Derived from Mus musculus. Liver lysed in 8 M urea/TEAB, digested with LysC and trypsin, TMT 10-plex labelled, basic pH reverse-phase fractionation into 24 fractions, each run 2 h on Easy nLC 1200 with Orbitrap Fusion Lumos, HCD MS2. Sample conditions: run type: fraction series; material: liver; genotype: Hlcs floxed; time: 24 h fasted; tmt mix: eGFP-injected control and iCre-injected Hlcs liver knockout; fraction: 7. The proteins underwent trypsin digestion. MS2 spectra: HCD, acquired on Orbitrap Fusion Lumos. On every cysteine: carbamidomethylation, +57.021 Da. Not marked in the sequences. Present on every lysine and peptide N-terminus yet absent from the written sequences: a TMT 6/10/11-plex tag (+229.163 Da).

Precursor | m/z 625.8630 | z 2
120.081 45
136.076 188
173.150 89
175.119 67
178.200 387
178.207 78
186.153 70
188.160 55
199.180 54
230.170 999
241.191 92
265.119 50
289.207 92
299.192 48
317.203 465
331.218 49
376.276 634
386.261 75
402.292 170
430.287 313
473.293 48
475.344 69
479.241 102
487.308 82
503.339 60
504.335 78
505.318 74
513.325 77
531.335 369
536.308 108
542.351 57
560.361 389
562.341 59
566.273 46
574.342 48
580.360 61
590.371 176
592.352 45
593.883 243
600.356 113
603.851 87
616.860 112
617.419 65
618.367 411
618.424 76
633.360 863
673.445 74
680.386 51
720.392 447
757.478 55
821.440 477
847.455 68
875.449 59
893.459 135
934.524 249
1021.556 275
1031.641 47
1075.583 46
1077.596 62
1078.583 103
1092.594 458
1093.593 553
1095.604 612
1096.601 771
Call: SLTSPCK (near certain)
Mods: only the fixed ones
Chemical formula: C48[13C]8H97N11[15N]2O16S
Theoretical neutral mass: 1249.7106 Da
Share of listed intensity explained: 50%
Bonds covered: 6 of 6
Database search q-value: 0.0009
Protein: Angiogenin (Ang, P21570)
Protein positions: 58-64
Protein's organism: Mus musculus
Observed mass: 1249.711 Da
Assignments: 230.170 (cleaved tag), 289.207 (a1), 317.203 (b1), 376.276 (y1), 402.292 (a2), 430.287 (b2), 503.339 (a3), 513.325 (b3-H2O), 531.335 (b3), 536.308 (y2), 590.371 (a4), 600.356 (b4-H2O), 616.860 (precursor-H2O²⁺), 618.367 (b4), 633.360 (y3), 720.392 (y4), 821.440 (y5), 847.455 (a6), 875.449 (b6), 934.524 (y6)